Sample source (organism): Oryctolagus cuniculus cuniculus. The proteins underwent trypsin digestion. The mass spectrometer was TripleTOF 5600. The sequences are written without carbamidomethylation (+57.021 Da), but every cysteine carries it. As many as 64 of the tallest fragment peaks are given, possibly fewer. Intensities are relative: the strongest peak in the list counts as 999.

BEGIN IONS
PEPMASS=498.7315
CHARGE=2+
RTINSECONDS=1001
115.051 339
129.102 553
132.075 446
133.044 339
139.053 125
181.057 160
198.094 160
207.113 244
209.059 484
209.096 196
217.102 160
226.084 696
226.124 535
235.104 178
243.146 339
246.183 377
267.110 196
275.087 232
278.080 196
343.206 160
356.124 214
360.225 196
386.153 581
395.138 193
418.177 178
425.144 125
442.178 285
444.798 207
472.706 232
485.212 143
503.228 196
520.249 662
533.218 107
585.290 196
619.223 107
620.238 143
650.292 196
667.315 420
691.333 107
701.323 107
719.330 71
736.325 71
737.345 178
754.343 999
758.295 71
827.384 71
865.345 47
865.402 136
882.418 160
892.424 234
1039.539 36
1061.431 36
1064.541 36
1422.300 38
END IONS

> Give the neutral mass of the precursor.
995.448 Da, the result of (m/z minus 1.00728) times 2.

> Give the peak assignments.
  754.343 y6
  226.084 b2-NH3
  520.249 y4
  667.315 y5
  246.183 y2
  133.044 Imm-C(cam)
  360.225 y3
  503.228 y4-NH3
  650.292 y5-NH3
  395.138 SFC internal
  882.418 y7
  865.402 y7-NH3
  619.223 b5-H2O

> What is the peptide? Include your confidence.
{"NQSFCNKV": "99%"}

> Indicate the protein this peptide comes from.
Acrosomal vesicle protein 1 (ACRV1, G1TD11), residues 327 to 334; the same sequence is also encoded elsewhere (other genes: 1).

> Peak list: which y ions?
y2, y3, y4, y5, y6 and y7.